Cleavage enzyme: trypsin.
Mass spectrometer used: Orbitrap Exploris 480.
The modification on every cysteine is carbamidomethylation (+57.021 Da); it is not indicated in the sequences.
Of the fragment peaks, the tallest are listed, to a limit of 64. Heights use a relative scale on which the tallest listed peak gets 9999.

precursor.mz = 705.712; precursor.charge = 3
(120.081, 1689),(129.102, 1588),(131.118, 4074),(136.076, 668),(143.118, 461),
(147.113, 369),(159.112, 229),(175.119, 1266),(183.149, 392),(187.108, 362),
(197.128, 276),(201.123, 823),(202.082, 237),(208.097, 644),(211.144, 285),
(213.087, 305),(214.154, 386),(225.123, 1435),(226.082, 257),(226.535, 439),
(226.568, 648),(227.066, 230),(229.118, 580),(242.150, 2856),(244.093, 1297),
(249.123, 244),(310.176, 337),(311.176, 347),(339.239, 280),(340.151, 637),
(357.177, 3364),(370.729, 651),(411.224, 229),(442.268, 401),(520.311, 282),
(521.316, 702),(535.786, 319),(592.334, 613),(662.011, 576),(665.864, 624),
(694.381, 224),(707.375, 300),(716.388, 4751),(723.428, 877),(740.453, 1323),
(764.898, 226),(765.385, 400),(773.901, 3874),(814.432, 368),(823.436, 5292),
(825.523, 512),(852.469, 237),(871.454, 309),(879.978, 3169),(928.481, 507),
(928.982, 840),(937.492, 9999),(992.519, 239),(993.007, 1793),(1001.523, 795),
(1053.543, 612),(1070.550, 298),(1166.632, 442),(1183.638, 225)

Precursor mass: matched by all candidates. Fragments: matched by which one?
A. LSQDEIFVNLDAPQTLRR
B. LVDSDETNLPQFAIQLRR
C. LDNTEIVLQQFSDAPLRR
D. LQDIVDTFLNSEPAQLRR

LQDIVDTFLNSEPAQLRR, listed as D. Compare the matched b and y ions: 5 for A, 2 for B, 4 for C and 14 for D.

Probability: 99%
Assignments: 120.08 is imm F; 175.12 is y1+; 201.12 is int DI-CO; 202.08 is int NS; 214.15 is a2+; 225.12 is b2-NH3+; 229.12 is int DI; 242.15 is b2+; 244.09 is int QD; 249.12 is int TF; 340.15 is b3-NH3+; 357.18 is b3+; 370.73 is y6++; 535.79 is y9++; 592.33 is y10++; 665.86 is y11++; 716.39 is y12++; 723.43 is y6-NH3+; 740.45 is y6+; 764.90 is y13-H2O++; 765.39 is y13-NH3++; 773.90 is y13++; 814.43 is y14-H2O++; 823.44 is y14++; 852.47 is y7-NH3+; 879.98 is y15++; 928.48 is y16-H2O++; 928.98 is y16-NH3++; 937.49 is y16++; 992.52 is y17-H2O++; 993.01 is y17-NH3++; 1001.52 is y17++; 1053.54 is y9-NH3+; 1166.63 is y10-NH3+